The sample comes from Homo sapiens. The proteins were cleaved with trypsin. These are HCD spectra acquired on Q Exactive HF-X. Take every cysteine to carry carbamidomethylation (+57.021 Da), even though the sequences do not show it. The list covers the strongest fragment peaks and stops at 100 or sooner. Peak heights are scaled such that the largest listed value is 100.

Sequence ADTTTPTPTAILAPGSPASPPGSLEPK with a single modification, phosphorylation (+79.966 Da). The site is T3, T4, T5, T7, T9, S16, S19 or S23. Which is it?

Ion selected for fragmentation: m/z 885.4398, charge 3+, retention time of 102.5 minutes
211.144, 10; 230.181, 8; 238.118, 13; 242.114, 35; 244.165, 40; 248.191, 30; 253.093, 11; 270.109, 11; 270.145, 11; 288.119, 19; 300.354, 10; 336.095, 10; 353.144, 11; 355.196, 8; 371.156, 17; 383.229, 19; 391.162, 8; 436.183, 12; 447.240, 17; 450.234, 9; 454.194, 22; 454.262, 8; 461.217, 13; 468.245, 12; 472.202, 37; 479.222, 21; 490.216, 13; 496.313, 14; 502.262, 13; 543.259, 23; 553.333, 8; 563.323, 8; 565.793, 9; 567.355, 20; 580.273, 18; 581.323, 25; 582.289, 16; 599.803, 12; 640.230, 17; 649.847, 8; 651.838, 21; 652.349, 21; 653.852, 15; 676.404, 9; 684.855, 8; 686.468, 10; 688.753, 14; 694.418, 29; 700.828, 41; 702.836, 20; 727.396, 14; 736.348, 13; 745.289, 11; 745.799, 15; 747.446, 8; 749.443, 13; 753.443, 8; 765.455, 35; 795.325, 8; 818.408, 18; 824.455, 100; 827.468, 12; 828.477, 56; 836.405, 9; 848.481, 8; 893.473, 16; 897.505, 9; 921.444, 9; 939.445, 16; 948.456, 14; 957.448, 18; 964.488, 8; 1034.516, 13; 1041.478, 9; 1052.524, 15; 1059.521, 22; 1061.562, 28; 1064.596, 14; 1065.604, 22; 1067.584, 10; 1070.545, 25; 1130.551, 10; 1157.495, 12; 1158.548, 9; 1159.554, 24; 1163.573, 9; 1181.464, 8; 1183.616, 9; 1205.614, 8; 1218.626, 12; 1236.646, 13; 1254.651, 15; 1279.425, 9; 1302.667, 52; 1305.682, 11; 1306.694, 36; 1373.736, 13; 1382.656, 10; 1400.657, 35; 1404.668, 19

The site that agrees with y11²⁺ at 580.273 and y11 at 1159.554 is S19 and not S16. For y7 at 727.396 and y8 at 824.455, S19 gives a match and placement on S23 gives none. Fits S19, not T9: y14²⁺ at 700.828, b11 at 1070.545 and y14 at 1400.657. The site is S19, and the peptide is written ADTTTPTPTAILAPGSPAS(+79.97)PPGSLEPK.

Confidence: confident
Annotation:
244.165,y2
727.396,y7
824.455,y8
1159.554,y11
580.273,y11²⁺
1400.657,y14
700.828,y14²⁺
736.348,y15²⁺
1034.516,y21²⁺
288.119,b3
490.216,b5
957.448,b10
1070.545,b11
1183.616,b12
1254.651,b13
355.196,y3-H2O
893.473,y9-H3PO4
447.240,y9-H3PO4²⁺
1061.562,y11-H3PO4
1205.614,y13-H3PO4
1302.667,y14-H3PO4
1382.656,y14-H2O
651.838,y14-H3PO4²⁺
270.109,b3-H2O
371.156,b4-H2O
472.202,b5-H2O
939.445,b10-H2O
1052.524,b11-H2O
1236.646,b13-H2O
242.114,internal PGS
270.145,internal PTA
336.095,internal PAS(+79.97)
383.229,internal PTAI
468.245,internal PTPTA
496.313,internal PTAIL